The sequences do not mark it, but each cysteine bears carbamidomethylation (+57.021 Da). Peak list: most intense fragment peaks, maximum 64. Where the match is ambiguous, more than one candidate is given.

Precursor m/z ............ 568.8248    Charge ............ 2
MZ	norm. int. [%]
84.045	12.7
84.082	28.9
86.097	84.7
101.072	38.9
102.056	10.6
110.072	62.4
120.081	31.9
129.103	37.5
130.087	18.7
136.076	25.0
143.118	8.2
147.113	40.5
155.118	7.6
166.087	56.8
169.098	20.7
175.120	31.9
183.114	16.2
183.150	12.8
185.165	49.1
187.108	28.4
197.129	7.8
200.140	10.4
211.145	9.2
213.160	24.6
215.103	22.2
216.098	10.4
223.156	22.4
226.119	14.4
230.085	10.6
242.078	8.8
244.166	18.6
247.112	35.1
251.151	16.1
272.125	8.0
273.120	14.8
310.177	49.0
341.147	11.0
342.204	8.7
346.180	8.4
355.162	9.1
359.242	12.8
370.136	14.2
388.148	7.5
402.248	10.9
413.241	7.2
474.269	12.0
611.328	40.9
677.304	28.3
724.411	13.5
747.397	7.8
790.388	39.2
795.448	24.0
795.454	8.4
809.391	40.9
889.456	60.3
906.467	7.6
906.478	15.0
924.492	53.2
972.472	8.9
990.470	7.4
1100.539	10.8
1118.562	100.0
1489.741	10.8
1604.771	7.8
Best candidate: LVEALHDALR, probability 0.99
Chemical formula: C50H85N15O15
Calculated mass: 1135.6350 Da
Precursor error: +0.1 ppm
Cleavages seen: 7 of 9
Organism: Streptomyces rimosus
Precursor neutral mass: 1135.635 Da
Order not fixed by the main ion series: L1-V2, A8-L9
Peaks accounted for: 86.097 immonium L/I | 110.072 immonium H | 924.492 y8 | 185.165 a2 | 611.328 y5 | 175.120 y1 | 213.160 b2 | 795.448 y7 | 906.478 y8-H2O | 724.411 y6 | 359.242 y3 | 84.045 immonium E-H2O | 474.269 y4 | 102.056 immonium E | 342.204 b3 | 413.241 b4

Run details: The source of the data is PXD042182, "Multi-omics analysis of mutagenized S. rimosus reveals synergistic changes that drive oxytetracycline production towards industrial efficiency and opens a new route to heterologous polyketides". Biological source: Streptomyces rimosus subsp. rimosus. Recorded for this sample: material: cells. Peptides were generated by digestion with trypsin. Run on Q Exactive HF. These are deconvoluted peaks, so an ion of higher charge, the precursor included, can appear at its 1+ m/z.